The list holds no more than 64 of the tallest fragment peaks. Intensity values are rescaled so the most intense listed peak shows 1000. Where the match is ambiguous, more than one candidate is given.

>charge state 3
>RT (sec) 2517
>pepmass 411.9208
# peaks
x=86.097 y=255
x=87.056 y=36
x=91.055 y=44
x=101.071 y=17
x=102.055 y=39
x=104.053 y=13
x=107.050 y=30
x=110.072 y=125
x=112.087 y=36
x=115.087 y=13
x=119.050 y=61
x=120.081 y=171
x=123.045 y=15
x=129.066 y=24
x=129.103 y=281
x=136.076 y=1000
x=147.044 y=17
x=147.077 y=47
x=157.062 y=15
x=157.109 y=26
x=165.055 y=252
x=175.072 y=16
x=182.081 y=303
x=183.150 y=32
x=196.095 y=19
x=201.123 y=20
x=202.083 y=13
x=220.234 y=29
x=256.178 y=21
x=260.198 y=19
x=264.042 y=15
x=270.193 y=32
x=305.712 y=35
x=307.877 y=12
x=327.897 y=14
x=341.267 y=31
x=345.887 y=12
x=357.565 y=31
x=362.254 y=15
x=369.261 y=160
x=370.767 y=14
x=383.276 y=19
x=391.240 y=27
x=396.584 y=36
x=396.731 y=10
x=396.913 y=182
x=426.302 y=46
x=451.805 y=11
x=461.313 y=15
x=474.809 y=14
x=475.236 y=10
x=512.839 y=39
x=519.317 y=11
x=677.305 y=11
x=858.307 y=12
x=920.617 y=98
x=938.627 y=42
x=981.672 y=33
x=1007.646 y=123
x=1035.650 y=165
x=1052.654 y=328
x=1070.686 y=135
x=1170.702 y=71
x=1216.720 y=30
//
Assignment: RLLARLKSNY
Certainty: 99%
Calculated mass: 1232.7353 Da
Share of listed intensity explained: 43%
Cleavages seen: 7 of 9
Organism: Homo sapiens
Residues whose order the peaks leave open: R1-L2, A4-R5
Assignments: 86.097 is Imm-L/I, 87.056 is Imm-N, 112.087 is Imm-R-NH3, 136.076 is Imm-Y, 182.081 is y1, 202.083 is internal SN, 270.193 is b2, 305.712 is b5^2, 362.254 is b6^2, 383.276 is b3, 426.302 is b7^2, 920.617 is b8-H2O, 938.627 is b8, 1035.650 is b9-NH3

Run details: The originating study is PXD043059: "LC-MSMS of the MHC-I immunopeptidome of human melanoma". The origin of the sample is Homo sapiens. Conditions of this sample: extract: MHC class I immunoprecipitated peptides. The peptides were measured without protease digestion. Measurements were performed with orbitrap as the instrument.